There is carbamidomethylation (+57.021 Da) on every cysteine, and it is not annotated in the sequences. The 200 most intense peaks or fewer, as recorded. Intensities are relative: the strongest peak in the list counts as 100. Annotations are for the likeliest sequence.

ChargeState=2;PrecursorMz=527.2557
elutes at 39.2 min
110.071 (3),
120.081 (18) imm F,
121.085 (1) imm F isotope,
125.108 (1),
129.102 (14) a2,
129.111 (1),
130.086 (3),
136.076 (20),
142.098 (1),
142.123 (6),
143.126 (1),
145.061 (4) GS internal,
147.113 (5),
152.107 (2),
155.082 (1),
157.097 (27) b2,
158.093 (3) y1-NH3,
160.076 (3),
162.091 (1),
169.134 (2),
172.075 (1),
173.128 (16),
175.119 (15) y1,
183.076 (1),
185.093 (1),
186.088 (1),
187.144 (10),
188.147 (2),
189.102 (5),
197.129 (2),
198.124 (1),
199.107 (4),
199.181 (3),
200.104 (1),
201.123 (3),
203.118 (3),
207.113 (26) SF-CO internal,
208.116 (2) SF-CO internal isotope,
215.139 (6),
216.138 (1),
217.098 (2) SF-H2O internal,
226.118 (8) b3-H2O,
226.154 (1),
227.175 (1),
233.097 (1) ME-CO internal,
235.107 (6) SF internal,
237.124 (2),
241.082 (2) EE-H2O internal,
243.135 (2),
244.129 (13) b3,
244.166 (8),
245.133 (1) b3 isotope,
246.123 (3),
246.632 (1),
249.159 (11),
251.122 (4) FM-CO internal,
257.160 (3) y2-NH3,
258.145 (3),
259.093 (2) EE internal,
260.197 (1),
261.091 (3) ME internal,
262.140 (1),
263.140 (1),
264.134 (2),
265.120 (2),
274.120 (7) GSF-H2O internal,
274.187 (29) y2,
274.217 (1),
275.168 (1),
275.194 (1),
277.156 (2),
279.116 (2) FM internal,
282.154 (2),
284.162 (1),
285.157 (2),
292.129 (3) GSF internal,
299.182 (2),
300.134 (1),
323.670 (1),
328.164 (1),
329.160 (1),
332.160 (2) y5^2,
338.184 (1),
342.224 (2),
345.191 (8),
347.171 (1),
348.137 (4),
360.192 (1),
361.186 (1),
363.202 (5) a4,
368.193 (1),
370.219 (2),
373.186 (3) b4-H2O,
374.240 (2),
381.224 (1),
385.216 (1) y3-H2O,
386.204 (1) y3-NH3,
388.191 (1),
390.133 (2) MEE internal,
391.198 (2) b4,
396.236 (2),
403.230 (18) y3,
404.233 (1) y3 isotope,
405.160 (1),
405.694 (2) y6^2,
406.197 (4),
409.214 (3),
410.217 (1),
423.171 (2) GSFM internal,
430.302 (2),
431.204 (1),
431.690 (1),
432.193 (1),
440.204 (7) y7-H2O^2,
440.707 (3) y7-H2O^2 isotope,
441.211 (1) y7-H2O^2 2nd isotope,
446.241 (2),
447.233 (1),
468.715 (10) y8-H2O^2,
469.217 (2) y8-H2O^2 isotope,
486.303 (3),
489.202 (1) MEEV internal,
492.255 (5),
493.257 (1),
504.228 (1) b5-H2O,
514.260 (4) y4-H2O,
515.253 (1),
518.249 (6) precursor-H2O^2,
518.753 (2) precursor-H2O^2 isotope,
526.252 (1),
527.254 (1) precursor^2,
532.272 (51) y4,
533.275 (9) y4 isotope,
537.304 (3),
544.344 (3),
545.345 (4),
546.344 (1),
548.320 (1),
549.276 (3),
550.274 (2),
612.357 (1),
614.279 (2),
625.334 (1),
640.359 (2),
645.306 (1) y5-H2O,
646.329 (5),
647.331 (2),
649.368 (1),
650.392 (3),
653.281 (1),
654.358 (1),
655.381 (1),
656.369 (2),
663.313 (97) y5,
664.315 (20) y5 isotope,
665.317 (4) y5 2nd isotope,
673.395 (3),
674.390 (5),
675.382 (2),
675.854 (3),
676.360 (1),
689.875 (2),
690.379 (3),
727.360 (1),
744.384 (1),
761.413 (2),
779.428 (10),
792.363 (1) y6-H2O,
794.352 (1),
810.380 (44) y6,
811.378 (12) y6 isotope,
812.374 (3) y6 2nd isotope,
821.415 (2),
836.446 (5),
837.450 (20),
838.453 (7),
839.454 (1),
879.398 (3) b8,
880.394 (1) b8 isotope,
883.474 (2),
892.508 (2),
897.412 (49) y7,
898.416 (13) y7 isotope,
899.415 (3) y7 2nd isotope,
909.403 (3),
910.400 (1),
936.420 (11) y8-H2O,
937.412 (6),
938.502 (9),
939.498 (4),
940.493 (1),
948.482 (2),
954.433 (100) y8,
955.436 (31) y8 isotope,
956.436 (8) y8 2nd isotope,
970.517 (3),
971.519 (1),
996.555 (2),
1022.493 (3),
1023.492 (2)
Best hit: VGSFMEEVR - 99%
Modified residues: none; Calculated monoisotopic mass: 1052.4961 Da; Error: +0.7 ppm; Cleavages seen: 8 of 8; Protein's organism: Homo sapiens; Order not shown by the fragments: none

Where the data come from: Sample source (organism): Homo sapiens. Which fragmentation method? HCD.